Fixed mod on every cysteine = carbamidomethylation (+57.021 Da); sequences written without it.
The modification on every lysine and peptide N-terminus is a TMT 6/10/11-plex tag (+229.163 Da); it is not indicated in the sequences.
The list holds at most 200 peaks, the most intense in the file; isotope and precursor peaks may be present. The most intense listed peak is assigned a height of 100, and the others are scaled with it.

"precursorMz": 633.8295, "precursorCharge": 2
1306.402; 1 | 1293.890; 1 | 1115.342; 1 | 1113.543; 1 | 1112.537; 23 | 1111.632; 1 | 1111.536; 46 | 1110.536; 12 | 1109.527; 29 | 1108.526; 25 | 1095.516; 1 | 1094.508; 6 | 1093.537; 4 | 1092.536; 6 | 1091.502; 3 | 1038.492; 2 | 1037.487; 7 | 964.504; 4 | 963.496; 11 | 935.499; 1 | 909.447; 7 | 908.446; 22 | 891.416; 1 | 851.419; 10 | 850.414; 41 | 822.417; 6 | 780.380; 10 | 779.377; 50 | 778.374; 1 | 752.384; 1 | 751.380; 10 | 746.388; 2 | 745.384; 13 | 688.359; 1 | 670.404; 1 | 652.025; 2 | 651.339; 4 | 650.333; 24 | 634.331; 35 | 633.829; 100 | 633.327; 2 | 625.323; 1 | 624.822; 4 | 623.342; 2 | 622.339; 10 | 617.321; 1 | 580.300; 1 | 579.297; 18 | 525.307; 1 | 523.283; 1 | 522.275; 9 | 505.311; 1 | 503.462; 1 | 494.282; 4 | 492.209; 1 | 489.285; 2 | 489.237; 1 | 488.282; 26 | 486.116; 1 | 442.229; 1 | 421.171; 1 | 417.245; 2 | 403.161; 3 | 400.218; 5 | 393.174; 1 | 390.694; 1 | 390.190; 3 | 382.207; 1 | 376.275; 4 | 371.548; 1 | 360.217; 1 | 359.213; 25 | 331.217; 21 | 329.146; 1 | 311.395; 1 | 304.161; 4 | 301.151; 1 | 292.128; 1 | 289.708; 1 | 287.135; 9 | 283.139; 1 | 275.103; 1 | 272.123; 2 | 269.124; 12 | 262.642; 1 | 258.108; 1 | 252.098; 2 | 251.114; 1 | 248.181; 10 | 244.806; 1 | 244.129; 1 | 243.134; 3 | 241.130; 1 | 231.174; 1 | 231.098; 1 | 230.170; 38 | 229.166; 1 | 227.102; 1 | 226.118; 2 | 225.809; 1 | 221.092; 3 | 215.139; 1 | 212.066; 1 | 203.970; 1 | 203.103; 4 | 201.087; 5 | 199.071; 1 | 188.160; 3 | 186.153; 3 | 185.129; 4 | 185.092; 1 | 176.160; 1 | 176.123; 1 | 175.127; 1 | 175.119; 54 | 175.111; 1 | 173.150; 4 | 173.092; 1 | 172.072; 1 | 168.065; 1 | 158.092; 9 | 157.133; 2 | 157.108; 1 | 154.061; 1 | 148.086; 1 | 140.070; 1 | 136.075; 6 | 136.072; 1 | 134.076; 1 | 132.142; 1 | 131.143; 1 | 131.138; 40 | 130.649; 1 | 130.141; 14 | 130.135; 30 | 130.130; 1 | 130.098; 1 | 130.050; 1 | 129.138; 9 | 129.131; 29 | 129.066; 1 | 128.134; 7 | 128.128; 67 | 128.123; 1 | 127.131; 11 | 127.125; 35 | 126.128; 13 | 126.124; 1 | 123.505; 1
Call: EYGAEALER
Estimated confidence: confident
Lower-ranked matches: none found
Calculated monoisotopic mass: 1265.6455 Da
Matched intensity: 78%
Cleavages seen: 8 of 8
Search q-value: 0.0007
Order not shown by the fragments: none
Peak annotations:
m/z 175.12: y1
m/z 304.16: y2
m/z 417.25: y3
m/z 488.28: y4
m/z 617.32: y5
m/z 688.36: y6
m/z 745.38: y7
m/z 908.45: y8
m/z 359.21: b1
m/z 522.28: b2
m/z 579.30: b3
m/z 650.33: b4
m/z 779.38: b5
m/z 850.41: b6
m/z 963.50: b7
m/z 1092.54: b8
m/z 157.11: y1-H2O
m/z 158.09: y1-NH3
m/z 287.14: y2-NH3
m/z 400.22: y3-NH3
m/z 891.42: y8-NH3
m/z 331.22: a1
m/z 494.28: a2
m/z 622.34: a4
m/z 751.38: a5
m/z 822.42: a6
m/z 935.50: a7
m/z 624.82: parent-H2O^2+
m/z 633.83: parent^2+
m/z 129.07: int. GA
m/z 157.13: int. AL-CO
m/z 173.09: int. AE-CO
m/z 185.13: int. AL
m/z 201.09: int. AE
m/z 215.14: int. LE-CO
m/z 221.09: int. YG
m/z 243.13: int. LE
m/z 258.11: int. GAE
m/z 272.12: int. AEA
m/z 292.13: int. YGA
m/z 329.15: int. GAEA
m/z 421.17: int. YGAE
m/z 136.08: imm(Y)
m/z 230.17: tag ion
m/z 126.12: reporter ion
m/z 126.13: reporter ion
m/z 127.13: reporter ion
m/z 127.13: reporter ion
m/z 128.12: reporter ion
m/z 128.13: reporter ion
m/z 128.13: reporter ion
m/z 129.13: reporter ion
m/z 129.14: reporter ion
m/z 130.13: reporter ion
m/z 130.14: reporter ion
m/z 130.14: reporter ion
m/z 131.14: reporter ion
m/z 131.14: reporter ion
m/z 132.14: reporter ion iso1
m/z 176.12: y1 iso1
m/z 231.17: tag ion iso1
m/z 360.22: b1 iso1
m/z 489.29: y4 iso1
m/z 523.28: b2 iso1
m/z 580.30: b3 iso1
m/z 623.34: a4 iso1
m/z 625.32: parent-H2O^2+ iso1
m/z 634.33: parent^2+ iso1
m/z 651.34: b4 iso1
m/z 746.39: y7 iso1
m/z 752.38: a5 iso1
m/z 780.38: b5 iso1
m/z 851.42: b6 iso1
m/z 909.45: y8 iso1
m/z 964.50: b7 iso1
m/z 1093.54: b8 iso1

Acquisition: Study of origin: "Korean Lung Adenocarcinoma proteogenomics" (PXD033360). In terms of species, the sample is from Homo sapiens. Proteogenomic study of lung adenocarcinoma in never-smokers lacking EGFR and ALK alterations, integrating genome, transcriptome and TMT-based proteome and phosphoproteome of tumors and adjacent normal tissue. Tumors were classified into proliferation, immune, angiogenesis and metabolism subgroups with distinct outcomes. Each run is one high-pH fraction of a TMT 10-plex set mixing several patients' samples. Conditions of this sample: material: lung tissue; clinical group: never-smoker lung adenocarcinoma without EGFR or ALK alteration; extract: tryptic peptides, high-pH reversed-phase fraction, global proteome; fraction: 5. Digestion: trypsin. These are HCD spectra acquired on Q Exactive.